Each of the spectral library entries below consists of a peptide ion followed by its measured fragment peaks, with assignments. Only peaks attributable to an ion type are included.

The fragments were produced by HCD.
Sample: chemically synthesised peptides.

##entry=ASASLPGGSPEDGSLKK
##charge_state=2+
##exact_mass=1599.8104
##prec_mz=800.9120
|| m/z (Th) || Abund || label ||
|| 129.101 || 2.78 || y1-H2O ||
|| 147.112 || 1.83 || y1 ||
|| 159.076 || 3.44 || b2 ||
|| 212.104 || 5.39 || b3-H2O ||
|| 246.107 || 1.39 || int(SAS) ||
|| 254.150 || 3.87 || int(ASL-H2O) ||
|| 272.159 || 1.30 || int(ASL) ||
|| 275.209 || 1.29 || y2 ||
|| 298.175 || 2.72 || int(SLP) ||
|| 299.135 || 19.18 || b4-H2O ||
|| 317.145 || 9.54 || b4 ||
|| 325.188 || 1.21 || int(LPGG) ||
|| 359.193 || 1.64 || int(SASL) ||
|| 402.235 || 9.69 || a5 ||
|| 412.218 || 12.51 || b5-H2O ||
|| 430.230 || 5.61 || b5 ||
|| 532.345 || 8.50 || y5 ||
|| 577.298 || 3.54 || y12-H2O++ ||
|| 586.301 || 43.14 || y12++ ||
|| 633.834 || 1.64 || y13-H2O++ ||
|| 642.842 || 5.40 || y13++ ||
|| 647.374 || 2.09 || y6 ||
|| 686.364 || 1.65 || y14++ ||
|| 721.880 || 1.17 || y15++ ||
|| 756.394 || 1.56 || y16-H2O++ ||
|| 791.900 || 4.69 || prec-H2O++ ||
|| 792.391 || 3.42 || prec-NH3++ ||
|| 873.464 || 10.02 || y8 ||
|| 960.497 || 2.26 || y9 ||
|| 1017.521 || 3.48 || y10 ||
|| 1074.540 || 8.38 || y11 ||
|| 1153.593 || 5.30 || y12-H2O ||
|| 1171.595 || 100.00 || y12 ||
|| 1284.671 || 2.18 || y13 ||
ID confidence: 99%